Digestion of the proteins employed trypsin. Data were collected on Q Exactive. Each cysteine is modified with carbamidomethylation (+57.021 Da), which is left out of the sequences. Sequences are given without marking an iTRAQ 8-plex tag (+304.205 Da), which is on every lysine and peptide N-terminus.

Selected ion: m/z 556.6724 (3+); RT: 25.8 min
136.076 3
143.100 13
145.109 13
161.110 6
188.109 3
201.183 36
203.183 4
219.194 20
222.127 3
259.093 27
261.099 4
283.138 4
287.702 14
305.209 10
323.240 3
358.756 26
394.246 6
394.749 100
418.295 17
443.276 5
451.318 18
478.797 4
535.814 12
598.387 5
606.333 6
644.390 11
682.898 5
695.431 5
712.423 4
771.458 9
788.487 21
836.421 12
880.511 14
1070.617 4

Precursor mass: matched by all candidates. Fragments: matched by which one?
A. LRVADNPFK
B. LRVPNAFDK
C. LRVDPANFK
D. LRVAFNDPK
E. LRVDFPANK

LRVDPANFK, choice C. Matched ions (b and y): 7 for A, 3 for B, 12 for C, 3 for D and 6 for E.

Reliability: 99%
Ions assigned: 451.318 (y1 +K); 598.387 (y2 +F); 712.423 (y3 +N); 880.511 (y5 +PA); 418.295 (b1 +L); 287.702 (b2 2+ +R); 788.487 (b4 +VD); 394.749 (b4 2+); 443.276 (b5 2+ +P); 478.797 (b6 2+ +A); 1070.617 (b7 +N); 535.814 (b7 2+); 771.458 (b4-NH3); 283.138 (internal PAN); 305.209 (cleaved tag)